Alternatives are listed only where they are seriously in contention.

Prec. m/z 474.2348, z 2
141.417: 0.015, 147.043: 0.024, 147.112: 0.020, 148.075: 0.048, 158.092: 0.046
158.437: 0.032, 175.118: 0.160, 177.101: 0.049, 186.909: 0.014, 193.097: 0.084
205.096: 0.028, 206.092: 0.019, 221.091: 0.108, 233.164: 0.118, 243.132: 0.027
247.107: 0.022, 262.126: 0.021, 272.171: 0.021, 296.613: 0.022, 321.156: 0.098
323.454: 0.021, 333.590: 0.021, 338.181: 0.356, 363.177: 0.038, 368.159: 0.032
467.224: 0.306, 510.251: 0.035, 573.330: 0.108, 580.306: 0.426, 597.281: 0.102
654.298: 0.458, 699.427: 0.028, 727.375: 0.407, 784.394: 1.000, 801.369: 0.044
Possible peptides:
1. YGFIEYR (confidence 0.99)
Modifications: none
Chemical formula: C46H62N10O12
Error: +0.2 ppm
Matched intensity: 72%
Bonds covered: 6 of 6
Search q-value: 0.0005
Specificity: one end was not made by the enzyme
Peak identities:
158.09  y1-NH3
175.12  y1
177.10  internal-GF-CO
193.10  a2
205.10  internal-GF
221.09  b2
243.13  internal-IE
321.16  y2-NH3
338.18  y2
368.16  b3
467.22  y3
580.31  y4
727.38  y5
784.39  y6

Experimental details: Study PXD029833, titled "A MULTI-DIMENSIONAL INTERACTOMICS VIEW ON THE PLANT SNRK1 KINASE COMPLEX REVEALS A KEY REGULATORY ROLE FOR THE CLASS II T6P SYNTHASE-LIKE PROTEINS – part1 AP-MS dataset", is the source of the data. Species of origin: Arabidopsis thaliana. Proteins were digested with trypsin.